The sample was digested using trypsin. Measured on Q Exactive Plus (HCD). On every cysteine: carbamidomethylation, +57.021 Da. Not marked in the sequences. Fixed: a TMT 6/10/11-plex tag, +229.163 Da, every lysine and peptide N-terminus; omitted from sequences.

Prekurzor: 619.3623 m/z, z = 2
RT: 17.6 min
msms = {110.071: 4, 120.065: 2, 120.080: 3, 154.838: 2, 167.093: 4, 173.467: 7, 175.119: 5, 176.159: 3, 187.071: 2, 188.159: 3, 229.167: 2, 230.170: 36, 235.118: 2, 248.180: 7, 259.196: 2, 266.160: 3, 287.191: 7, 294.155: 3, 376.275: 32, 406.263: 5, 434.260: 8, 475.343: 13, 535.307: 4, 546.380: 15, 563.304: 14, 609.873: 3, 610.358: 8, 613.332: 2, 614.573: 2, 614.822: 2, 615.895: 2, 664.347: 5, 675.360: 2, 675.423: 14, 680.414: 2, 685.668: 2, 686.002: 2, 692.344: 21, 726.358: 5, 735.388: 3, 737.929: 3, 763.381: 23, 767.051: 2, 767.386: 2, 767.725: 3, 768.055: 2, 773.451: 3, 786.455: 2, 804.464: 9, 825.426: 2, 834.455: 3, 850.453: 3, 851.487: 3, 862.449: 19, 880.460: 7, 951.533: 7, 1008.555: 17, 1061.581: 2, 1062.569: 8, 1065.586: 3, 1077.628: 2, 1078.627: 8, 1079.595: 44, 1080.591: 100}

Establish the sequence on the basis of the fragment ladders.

The precursor has m/z 619.3623 and charge 2+, which gives a neutral mass of 1236.710 Da.

For the y series, read from the C-terminus and start from water plus a proton (19.018):
y1 376.275: +357.257 = K(+229.16)
y2 475.343: +99.068 = V
y3 546.380: +71.037 = A
y4 675.423: +129.043 = E
y5 804.464: +129.041 = E
y6 951.533: +147.069 = F
Interval from the last y ion to the full peptide (MH+): 286.18 = G with the terminal +229.16

Stepping through the b ions from the N-terminus, beginning from a proton (1.007):
b1 287.191: +286.184 = G with the terminal +229.16
b2 434.260: +147.069 = F
b3 563.304: +129.044 = E
b4 692.344: +129.040 = E
b5 763.381: +71.037 = A
b6 862.449: +99.068 = V
Gap between the last b ion and the whole peptide (MH+, less water): 357.26 = K(+229.16)

The match is the peptide GFEEAVK. Its calculated mass is 1236.712 Da.

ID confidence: confident
Ions assigned:
230.170,intact tag
376.275,y1
763.381,b5
692.344,b4
862.449,b6
546.380,y3
563.304,b3
675.423,y4
475.343,y2
804.464,y5
610.358,parent-H2O++
434.260,b2
287.191,b1
951.533,y6
664.347,a4
406.263,a2
535.307,a3
834.455,a6
120.080,Imm-F
735.388,a5
259.196,a1
786.455,y5-H2O